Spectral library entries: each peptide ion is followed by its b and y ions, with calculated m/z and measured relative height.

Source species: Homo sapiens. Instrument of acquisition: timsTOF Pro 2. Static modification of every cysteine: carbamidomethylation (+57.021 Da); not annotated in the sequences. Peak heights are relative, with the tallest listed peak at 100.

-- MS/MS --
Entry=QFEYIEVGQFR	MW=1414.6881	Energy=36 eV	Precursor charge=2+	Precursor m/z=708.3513
  peak_mz    Int. % Annotation
  276.134        40       b2+
  405.177        34       b3+
  507.267        29       y4+
  568.240        19       b4+
  606.336        24       y5+
  735.378       100       y6+
  810.367        36       b6+
  848.462        29       y7+
 1011.526        14       y8+
 1140.568        36       y9+

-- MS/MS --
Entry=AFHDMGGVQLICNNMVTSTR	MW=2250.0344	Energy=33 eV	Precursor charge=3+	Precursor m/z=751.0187
  peak_mz    Int. % Annotation
  276.167        31       y2+
  363.199        54       y3+
  464.246        27       y4+
  472.208       100      b9++
  528.750        47     b10++
  541.740        45      y9++
  563.315        94       y5+
  585.292        21     b11++
  598.282        26     y10++
  602.239        27       b5+
  654.824        40     y11++
  659.261        33       b6+
  665.308        37     b12++
  694.355        47       y6+
  716.282        26       b7+
  718.853        24     y12++
  779.350        35     b14++
  808.398        33       y7+
  815.350        41       b8+
  825.409        29     y15++
  844.871        34     b15++
  894.405        30     b16++
  922.441        30       y8+
  943.409        24       b9+
  944.929        39     b17++
 1056.493        24      b10+
 1082.472        41       y9+
 1169.577        12      b11+
 1195.556        27      y10+
 1308.640        21      y11+

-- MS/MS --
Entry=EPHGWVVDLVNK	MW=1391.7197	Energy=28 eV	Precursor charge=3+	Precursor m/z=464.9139
  peak_mz    Int. % Annotation
  261.156        41       y2+
  360.224        32       y3+
  364.162        15       b3+
  473.308        49       y4+
  515.290        92      y9++
  588.335       100       y5+
  607.262        34       b5+
  687.404        56       y6+
  706.331        56       b6+
  786.472        37       y7+

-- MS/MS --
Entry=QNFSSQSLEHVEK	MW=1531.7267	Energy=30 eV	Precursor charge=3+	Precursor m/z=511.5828
  peak_mz    Int. % Annotation
  377.708        57      y6++
  512.283       100       y4+
  528.770        64      y9++
  564.241         5       b5+
  572.286        58     y10++
  641.325        64       y5+
  645.820        66     y11++
  692.300        32       b6+
  702.841        70     y12++
  754.409        50       y6+
  779.332        30       b7+
  841.441        58       y7+
  892.416        58       b8+
  969.500        35       y8+
 1056.532        31       y9+

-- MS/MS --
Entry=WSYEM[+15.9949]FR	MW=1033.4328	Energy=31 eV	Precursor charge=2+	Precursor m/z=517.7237
  peak_mz    Int. % Annotation
  274.119        25       b2+
  322.187         7       y2+
  437.182        10       b3+
  469.223        23       y3+
  566.225         6       b4+
  598.265        48       y4+
  761.329        45       y5+
  848.361       100       y6+
  860.328         4       b6+

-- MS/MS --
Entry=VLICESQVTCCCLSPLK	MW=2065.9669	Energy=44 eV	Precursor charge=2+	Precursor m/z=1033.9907
  peak_mz    Int. % Annotation
  326.244        77       b3+
  357.250       100       y3+
  557.366        85       y5+
  702.349        41       b6+
  717.396        44       y6+
  877.427        60       y7+
  929.476        54       b8+
 1030.524        43       b9+
 1138.505        76       y9+

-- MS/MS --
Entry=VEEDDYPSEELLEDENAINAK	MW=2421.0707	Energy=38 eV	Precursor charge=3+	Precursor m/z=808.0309
  peak_mz    Int. % Annotation
  332.193        56       y3+
  358.161        35       b3+
  445.277        49       y4+
  502.238        12      y9++
  516.314       100       y5+
  558.780        56     y10++
  588.215        31       b5+
  615.322        50     y11++
  630.357        83       y6+
  679.844        56     y12++
  751.278        79       b6+
  759.400        26       y7+
  836.407        45     y15++
  874.427        54       y8+
 1003.469        42       y9+
 1064.406        37       b9+
 1116.553        12      y10+
 1193.448        37      b10+
 1229.637        21      y11+
 1306.532        15      b11+

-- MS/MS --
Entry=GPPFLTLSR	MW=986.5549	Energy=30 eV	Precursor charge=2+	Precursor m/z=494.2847
  peak_mz    Int. % Annotation
  252.134        45       b3+
  375.235        96       y3+
  476.283        50       y4+
  589.367        48       y5+
  736.435        46       y6+
  833.488       100       y7+

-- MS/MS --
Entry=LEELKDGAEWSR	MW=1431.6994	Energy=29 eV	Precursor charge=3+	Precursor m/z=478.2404
  peak_mz    Int. % Annotation
  243.134        41       b2+
  428.724        58      b8++
  448.230        45       y3+
  531.272        70      y9++
  577.273        32       y4+
  595.794        55     y10++
  648.310        25       y5+
  660.315        53     y11++
  705.331        66       y6+
  820.358       100       y7+
  856.441        34       b8+
  948.453        39       y8+
 1061.537        17       y9+

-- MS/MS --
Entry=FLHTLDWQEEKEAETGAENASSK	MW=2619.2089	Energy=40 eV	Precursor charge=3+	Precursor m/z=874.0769
  peak_mz    Int. % Annotation
  398.219        47       b3+
  499.266        81       b4+
  506.257        43       y5+
  635.299        56       y6+
  725.836        55     y14++
  727.377        21       b6+
  763.358        41       y8+
  854.387       100     y16++
  864.406        56       y9+
  878.912        47     b14++
  913.457        18       b7+
  947.427        69     y17++
  957.947        78     b16++
  993.448        56      y10+
  993.466        60     b17++
 1004.940        45     y18++
 1041.515        28       b8+
 1057.987        62     b18++
 1061.482        76     y19++
 1064.485        63      y11+
 1112.006        90     y20++
 1193.528        31      y12+
 1299.600        26      b10+

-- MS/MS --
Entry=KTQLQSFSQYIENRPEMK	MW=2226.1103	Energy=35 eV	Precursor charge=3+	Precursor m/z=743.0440
  peak_mz    Int. % Annotation
  278.153        47       y2+
  452.221        56      y7++
  471.293        30       b4+
  504.249        95       y4+
  590.295        35      y9++
  599.351        61       b5+
  654.324        84     y10++
  660.350       100       y5+
  686.383        32       b6+
  774.393        31       y6+
  784.391        70     b13++
  814.891        60     y13++
  878.920        78     y14++
  903.435        68       y7+
  920.484        58       b8+
  975.489        22     b16++
  999.491        87     y16++
 1016.519        54       y8+
 1048.542        90       b9+
 1050.015        42     y17++
 1307.641        38      y10+

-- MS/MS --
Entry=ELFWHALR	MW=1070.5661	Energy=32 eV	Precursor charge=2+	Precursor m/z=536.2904
  peak_mz    Int. % Annotation
  243.134        49       b2+
  359.240        34       y3+
  496.299        68       y4+
  682.378       100       y5+
  829.447        71       y6+